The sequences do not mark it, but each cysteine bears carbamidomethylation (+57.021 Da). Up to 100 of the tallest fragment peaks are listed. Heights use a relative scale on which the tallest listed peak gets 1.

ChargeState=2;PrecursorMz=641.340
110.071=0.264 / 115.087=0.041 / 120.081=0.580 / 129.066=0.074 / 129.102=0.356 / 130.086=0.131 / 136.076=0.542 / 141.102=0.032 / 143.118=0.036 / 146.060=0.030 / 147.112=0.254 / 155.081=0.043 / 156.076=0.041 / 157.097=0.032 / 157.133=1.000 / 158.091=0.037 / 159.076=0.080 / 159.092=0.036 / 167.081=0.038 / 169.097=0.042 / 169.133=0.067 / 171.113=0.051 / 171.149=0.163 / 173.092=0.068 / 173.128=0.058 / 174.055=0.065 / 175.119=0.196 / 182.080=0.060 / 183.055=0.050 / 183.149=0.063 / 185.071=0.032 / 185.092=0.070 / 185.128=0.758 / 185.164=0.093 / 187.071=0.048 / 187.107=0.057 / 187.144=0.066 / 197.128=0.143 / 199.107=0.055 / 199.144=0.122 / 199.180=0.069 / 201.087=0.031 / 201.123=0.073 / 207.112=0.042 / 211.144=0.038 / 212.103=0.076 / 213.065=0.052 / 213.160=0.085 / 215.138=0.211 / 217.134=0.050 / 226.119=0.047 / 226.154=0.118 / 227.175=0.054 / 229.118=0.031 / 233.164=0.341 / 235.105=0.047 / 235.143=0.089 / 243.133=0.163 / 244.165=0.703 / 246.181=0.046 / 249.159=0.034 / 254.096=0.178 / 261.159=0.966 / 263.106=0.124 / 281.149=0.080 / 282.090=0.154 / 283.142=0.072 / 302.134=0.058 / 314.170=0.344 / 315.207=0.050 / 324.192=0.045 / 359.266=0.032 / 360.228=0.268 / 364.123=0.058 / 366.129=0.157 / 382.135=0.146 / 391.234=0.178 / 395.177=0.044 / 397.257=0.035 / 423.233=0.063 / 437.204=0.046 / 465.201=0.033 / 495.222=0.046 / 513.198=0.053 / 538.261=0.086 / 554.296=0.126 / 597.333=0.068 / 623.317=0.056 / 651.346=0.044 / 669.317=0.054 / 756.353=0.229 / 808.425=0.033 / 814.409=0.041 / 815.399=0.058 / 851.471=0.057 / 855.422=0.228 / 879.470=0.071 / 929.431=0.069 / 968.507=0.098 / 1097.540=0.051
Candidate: ALEIVSDYFPK [0.99]
Modifications: none | Calculated mass: 1280.6653 Da | Intensity explained: 51% | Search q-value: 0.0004 | Precursor neutral mass: 1280.665 Da | Residues whose order the peaks leave open: A1-L2
Ions assigned:
157.13: a2
185.13: b2
244.17: y2
120.08: immonium F
136.08: immonium Y
129.10: y1-H2O
314.17: b3
147.11: y1
756.35: y6
855.42: y7
215.14: LE-CO internal
391.23: y3
243.13: LE internal
366.13: SDY internal
130.09: y1-NH3
554.30: y4
226.15: y2-H2O
968.51: y8
185.16: IV-CO internal
213.16: IV internal
302.13: VSD internal
187.11: VS internal
669.32: y5
513.20: SDYF internal
1097.54: y9
169.10: VS-H2O internal

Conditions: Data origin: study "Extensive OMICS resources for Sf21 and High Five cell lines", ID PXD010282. The study's record names Spodoptera frugiperda and Trichoplusia ni. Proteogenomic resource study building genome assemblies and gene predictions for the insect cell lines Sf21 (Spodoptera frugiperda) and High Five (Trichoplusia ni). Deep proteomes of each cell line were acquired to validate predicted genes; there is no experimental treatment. Sample conditions: strain: Sf21; material: cells; extract: tryptic peptides, high pH reversed-phase prefractionated; method: MaxQuant Andromeda peak list, HCD FTMS. Protein digestion was performed with trypsin. Charge deconvolution was applied to those fragments whose charge was readable.